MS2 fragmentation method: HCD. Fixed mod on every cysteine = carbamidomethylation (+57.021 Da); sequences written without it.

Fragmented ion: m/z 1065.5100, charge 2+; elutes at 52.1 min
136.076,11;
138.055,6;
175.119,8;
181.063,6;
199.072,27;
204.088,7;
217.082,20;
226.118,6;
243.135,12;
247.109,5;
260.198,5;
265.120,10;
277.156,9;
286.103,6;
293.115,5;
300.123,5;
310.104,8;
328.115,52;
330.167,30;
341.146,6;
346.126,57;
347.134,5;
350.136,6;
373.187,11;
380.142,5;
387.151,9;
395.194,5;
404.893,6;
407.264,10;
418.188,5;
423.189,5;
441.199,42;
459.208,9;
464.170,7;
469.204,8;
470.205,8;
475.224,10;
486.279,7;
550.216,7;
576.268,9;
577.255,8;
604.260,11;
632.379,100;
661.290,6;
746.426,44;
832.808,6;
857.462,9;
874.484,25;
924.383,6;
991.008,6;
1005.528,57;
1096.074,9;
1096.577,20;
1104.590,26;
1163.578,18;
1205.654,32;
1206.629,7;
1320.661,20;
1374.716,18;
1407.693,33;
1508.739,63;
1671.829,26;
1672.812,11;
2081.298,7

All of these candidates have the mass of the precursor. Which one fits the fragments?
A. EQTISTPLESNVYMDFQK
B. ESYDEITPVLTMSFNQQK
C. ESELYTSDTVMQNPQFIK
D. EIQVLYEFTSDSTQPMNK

Option: C; peptide: ESELYTSDTVMQNPQFIK.

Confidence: high
What each peak is:
260.198 → y2 +IK
407.264 → y3 +F
632.379 → y5 +PQ
746.426 → y6 +N
874.484 → y7 +Q
1005.528 → y8 +M
1104.590 → y9 +V
1205.654 → y10 +T
1320.661 → y11 +D
1407.693 → y12 +S
1508.739 → y13 +T
1671.829 → y14 +Y
217.082 → b2 +ES
346.126 → b3 +E
459.208 → b4 +L
857.462 → y7-17
199.072 → b2-18
328.115 → b3-18
441.199 → b4-18
604.260 → b5-18
226.118 → int PQ
243.135 → int EL
247.109 → int YT-18
265.120 → int YT
277.156 → int LY
330.167 → int SEL
373.187 → int PQF
136.076 → immonium Y